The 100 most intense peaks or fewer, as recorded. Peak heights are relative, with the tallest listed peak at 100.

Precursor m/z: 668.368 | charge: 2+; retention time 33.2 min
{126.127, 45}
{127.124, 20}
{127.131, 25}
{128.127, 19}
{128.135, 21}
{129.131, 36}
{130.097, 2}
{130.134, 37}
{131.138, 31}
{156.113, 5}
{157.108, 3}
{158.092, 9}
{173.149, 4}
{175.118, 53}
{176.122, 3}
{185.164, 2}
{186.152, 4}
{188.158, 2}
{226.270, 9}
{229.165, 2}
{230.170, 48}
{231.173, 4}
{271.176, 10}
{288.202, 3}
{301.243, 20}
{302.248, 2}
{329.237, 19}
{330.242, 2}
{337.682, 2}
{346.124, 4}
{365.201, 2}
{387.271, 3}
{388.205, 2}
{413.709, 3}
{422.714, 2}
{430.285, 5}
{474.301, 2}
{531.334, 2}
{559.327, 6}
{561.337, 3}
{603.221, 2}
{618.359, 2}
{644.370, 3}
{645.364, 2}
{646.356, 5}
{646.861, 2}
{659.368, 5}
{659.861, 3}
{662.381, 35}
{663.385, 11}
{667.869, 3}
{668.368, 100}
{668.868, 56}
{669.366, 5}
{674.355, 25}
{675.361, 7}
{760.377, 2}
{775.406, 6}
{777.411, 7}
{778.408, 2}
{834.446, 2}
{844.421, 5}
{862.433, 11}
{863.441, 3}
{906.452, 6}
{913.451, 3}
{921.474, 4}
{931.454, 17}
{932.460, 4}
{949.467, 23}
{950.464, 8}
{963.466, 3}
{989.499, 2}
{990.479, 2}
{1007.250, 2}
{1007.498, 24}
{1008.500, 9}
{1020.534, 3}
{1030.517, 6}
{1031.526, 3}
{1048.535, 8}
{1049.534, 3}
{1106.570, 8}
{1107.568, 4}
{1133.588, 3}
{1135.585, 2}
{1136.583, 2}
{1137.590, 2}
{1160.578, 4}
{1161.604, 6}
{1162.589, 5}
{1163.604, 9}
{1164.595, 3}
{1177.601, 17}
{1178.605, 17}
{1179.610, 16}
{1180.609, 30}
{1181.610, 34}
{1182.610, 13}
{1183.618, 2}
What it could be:
1. [TMT6plex]-VTEDTSSVLR - 99%
Modified residues: a TMT 6/10/11-plex tag on the N-terminus; Formula: C53[13C]4H99N14[15N]O21; Theoretical neutral mass: 1334.7244 Da; Matched intensity: 78%; Cleavages seen: 9 of 9; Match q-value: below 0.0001; Residues the ladder does not order: none
Peak labels: y1 at 175.118 | y2 at 288.202 | y3 at 387.271 | y4 at 474.301 | y5 at 561.337 | y6 at 662.381 | y7 at 777.411 | y8 at 906.452 | y9 at 1007.498 | b1 at 329.237 | b2 at 430.285 | b3 at 559.327 | b4 at 674.355 | b5 at 775.406 | b6 at 862.433 | b7 at 949.467 | b8 at 1048.535 | y1-18 at 157.108 | y1-17 at 158.092 | y2-17 at 271.176 | y6-18 at 644.370 | y7-17 at 760.377 | y9-17 at 990.479 | b6-18 at 844.421 | b7-18 at 931.454 | b8-18 at 1030.517 | a1 at 301.243 | a3 at 531.334 | a4 at 646.356 | a7 at 921.474 | a8 at 1020.534 | prec-18(2+) at 659.368 | prec-17(2+) at 659.861 | prec(2+) at 668.368 | internal-TED at 346.124 | whole tag at 230.170 | reporter at 126.127 | reporter at 127.124 | reporter at 127.131 | reporter at 128.127 | reporter at 128.135 | reporter at 129.131 | reporter at 130.134 | reporter at 131.138 | y1 isotope at 176.122 | whole tag isotope at 231.173 | a1 isotope at 302.248 | b1 isotope at 330.242 | y6 isotope at 663.385 | prec(2+) isotope at 668.868 | prec(2+) 2nd isotope at 669.366 | b4 isotope at 675.361 | y7 isotope at 778.408 | b6 isotope at 863.441 | b7-18 isotope at 932.460 | b7 isotope at 950.464 | y9 isotope at 1008.500 | b8-18 isotope at 1031.526 | b8 isotope at 1049.534

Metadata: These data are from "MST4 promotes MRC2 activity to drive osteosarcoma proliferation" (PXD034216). organism=Homo sapiens. enzyme=trypsin. Fragmentation was carried out by HCD, with Orbitrap Fusion as the instrument.